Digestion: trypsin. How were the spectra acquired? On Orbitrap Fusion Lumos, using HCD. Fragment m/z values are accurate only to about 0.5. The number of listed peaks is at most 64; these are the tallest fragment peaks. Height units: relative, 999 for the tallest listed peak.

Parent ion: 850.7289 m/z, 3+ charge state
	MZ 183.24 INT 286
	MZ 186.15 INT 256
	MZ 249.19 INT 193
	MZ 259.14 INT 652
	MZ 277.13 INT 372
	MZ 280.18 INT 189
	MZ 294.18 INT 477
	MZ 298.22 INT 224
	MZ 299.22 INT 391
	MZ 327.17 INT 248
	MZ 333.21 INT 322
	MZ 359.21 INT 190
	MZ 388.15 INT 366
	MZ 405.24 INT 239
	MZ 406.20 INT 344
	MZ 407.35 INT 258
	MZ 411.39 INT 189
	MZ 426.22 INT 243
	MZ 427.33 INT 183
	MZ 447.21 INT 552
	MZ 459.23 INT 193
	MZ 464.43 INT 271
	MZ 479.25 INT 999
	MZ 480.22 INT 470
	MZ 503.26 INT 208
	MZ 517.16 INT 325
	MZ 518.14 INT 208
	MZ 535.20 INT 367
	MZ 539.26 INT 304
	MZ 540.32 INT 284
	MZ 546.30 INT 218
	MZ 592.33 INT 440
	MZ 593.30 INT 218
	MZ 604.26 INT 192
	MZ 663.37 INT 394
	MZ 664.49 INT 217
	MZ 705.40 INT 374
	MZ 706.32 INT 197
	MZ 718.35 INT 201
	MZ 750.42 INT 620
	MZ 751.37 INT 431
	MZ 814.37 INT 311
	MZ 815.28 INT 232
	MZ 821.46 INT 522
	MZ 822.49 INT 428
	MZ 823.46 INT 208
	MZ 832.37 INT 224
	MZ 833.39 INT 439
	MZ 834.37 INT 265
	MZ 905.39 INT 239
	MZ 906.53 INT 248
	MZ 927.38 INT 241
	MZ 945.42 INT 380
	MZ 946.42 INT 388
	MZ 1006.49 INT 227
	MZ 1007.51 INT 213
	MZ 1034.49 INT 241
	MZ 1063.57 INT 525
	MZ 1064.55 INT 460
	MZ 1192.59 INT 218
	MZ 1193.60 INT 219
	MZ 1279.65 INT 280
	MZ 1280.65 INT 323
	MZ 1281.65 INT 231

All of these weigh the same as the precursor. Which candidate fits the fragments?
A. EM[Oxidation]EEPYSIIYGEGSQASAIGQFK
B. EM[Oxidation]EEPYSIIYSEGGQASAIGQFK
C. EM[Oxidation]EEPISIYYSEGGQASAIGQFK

C, that is, EM[Oxidation]EEPISIYYSEGGQASAIGQFK. Matched b and y ions by option: 11 for A, 14 for B and 16 for C.

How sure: very strong
Annotated peaks: 479.25 = y4; 750.42 = y7; 1063.57 = y11; 821.46 = y8; 294.18 = y2; 592.33 = y5; 663.37 = y6; 945.42 = b8; 277.13 = b2; 535.20 = b4; 388.15 = b3-H2O; 406.20 = b3; 517.16 = b4-H2O; 814.37 = b7-H2O; 1279.65 = y13; 927.38 = b8-H2O; 405.24 = y3-NH3; 1006.49 = y10; 832.37 = b7; 1193.60 = b22-H2O^2; 593.30 = y5+i; 1192.59 = y12; 664.49 = y6+i; 604.26 = a5; 411.39 = y8^2